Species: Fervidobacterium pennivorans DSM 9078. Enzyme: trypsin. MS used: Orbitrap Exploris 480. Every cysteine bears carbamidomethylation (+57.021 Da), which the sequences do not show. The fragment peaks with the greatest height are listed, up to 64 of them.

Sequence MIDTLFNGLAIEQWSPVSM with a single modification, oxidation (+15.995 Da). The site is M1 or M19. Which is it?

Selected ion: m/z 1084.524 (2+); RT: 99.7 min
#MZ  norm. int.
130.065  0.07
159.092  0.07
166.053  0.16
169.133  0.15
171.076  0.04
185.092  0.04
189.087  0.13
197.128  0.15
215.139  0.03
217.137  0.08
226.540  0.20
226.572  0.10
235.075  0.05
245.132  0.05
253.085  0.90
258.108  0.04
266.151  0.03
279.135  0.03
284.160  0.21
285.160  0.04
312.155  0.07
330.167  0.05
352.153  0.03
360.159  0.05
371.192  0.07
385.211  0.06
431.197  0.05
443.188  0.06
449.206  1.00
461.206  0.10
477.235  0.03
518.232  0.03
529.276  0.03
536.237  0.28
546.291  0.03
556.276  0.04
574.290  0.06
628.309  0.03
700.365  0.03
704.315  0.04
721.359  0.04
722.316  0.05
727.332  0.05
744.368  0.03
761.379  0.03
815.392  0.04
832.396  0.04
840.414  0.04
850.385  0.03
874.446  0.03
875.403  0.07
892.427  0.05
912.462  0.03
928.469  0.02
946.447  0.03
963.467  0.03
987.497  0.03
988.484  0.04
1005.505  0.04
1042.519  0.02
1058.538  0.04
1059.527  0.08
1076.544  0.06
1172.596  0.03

site: M19 | peptide: MIDTLFNGLAIEQWSPVSM(+15.99). With the modification on M19 there is a fit to y(2) at 253.085, y(4) at 449.206 and y(5) at 536.237; with it on M1 there is not.

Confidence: 99%
Annotated peaks: 159.092 is W immonium, 166.053 is y(1), 169.133 is internal-PV-CO, 185.092 is internal-SP, 189.087 is y(2)-CH4SO, 197.128 is internal-PV, 215.139 is internal-TL, 217.137 is a(2), 235.075 is y(2)-H2O, 245.132 is b(2), 253.085 is y(2), 258.108 is internal-EQ, 266.151 is internal-SPV-H2O, 284.160 is internal-SPV, 312.155 is internal-IDT-H2O, 330.167 is internal-IDT, 352.153 is y(3), 360.159 is b(3), 371.192 is internal-IEQ, 385.211 is y(4)-CH4SO, 431.197 is y(4)-H2O, 449.206 is y(4), 461.206 is b(4), 477.235 is internal-DTLF, 518.232 is y(5)-H2O, 536.237 is y(5), 546.291 is a(5), 556.276 is b(5)-H2O, 574.290 is b(5), 721.359 is b(6), 722.316 is y(6), 875.403 is b(8)-NH3, 892.427 is b(8), 987.497 is b(9)-H2O, 988.484 is b(9)-NH3, 1005.505 is b(9), 1058.538 is b(10)-H2O, 1059.527 is b(10)-NH3, 1076.544 is b(10), 1172.596 is b(11)-NH3